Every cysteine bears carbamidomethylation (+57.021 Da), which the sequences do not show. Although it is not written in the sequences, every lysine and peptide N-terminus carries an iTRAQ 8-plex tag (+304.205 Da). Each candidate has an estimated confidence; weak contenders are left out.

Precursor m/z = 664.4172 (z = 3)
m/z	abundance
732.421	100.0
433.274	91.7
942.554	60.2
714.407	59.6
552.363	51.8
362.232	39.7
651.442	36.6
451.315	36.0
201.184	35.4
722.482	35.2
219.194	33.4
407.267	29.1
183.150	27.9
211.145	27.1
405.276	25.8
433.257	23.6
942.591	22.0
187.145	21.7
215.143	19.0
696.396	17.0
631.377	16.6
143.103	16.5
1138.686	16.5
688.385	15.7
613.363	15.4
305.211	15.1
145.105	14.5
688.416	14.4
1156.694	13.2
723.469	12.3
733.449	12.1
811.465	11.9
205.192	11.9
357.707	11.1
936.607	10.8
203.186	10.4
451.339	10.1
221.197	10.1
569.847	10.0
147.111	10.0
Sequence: GAPTTPLITIAVTK
P(correct): 0.99
Next best: none found
Calculated monoisotopic mass: 1990.2288 Da
Precursor error: +0.5 ppm
Intensity explained: 64%
Bond coverage: 11 of 13
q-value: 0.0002
Precursor neutral mass: 1990.230 Da
Stretches of unproven order: P3-T4, P6-L7
Annotated peaks: internal-PL-CO at 183.150, internal-PL at 211.145, b1 at 362.232, a2 at 405.276, b2 at 433.274, y1 at 451.315, y2 at 552.363, b4-H2O at 613.363, b4 at 631.377, y3 at 651.442, b5-H2O at 714.407, y4 at 722.482, b5 at 732.421, b6-H2O at 811.465, y6 at 936.607, b7 at 942.554, b9-H2O at 1138.686, b9 at 1156.694

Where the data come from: This sample is of Arachis hypogaea origin. Sample details: run type: fraction series; material: shell; extract: high-pH reversed-phase peptide fraction; itraq channels: mixed treatment conditions. The digesting enzyme was trypsin. Mass spectrometer: TripleTOF 5600.